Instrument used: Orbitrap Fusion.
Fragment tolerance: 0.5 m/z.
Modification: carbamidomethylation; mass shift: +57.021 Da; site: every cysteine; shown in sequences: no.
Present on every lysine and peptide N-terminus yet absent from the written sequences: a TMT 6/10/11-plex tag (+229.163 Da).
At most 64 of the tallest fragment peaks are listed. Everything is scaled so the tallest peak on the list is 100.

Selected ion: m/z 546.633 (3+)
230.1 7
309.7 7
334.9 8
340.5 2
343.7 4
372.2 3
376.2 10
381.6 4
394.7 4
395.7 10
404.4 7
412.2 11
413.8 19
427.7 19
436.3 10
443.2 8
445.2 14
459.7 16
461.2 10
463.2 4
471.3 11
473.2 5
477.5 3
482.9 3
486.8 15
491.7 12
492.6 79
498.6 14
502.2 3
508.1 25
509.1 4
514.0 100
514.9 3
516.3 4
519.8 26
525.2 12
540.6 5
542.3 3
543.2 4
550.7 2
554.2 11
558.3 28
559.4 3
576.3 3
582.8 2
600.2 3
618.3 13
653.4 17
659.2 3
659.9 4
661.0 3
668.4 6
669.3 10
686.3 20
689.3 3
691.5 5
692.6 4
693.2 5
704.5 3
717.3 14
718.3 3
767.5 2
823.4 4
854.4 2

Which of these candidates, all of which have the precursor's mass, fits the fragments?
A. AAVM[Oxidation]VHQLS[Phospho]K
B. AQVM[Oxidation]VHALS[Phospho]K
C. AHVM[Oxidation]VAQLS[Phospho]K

Answer: A
The b and y ions that match come to 11 for A, 4 for B and 7 for C.

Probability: 99%
Explained peaks: 372.2 is b2+, 376.2 is y1+, 412.2 is y5-H3PO4++, 427.7 is b6++, 443.2 is a3+, 445.2 is y2-H3PO4+, 461.2 is y5++, 471.3 is b3+, 491.7 is b7++, 514.0 is parent-H3PO4+++, 525.2 is y2-H2O+, 543.2 is y2+, 558.3 is y3-H3PO4+, 559.4 is y3-H3PO4+ 13C, 582.8 is b9-H3PO4++, 600.2 is b4-H2O+, 618.3 is b4+, 669.3 is y9++, 686.3 is y4-H3PO4+, 717.3 is b5+, 718.3 is b5+ 13C, 823.4 is y5-H3PO4+, 854.4 is b6+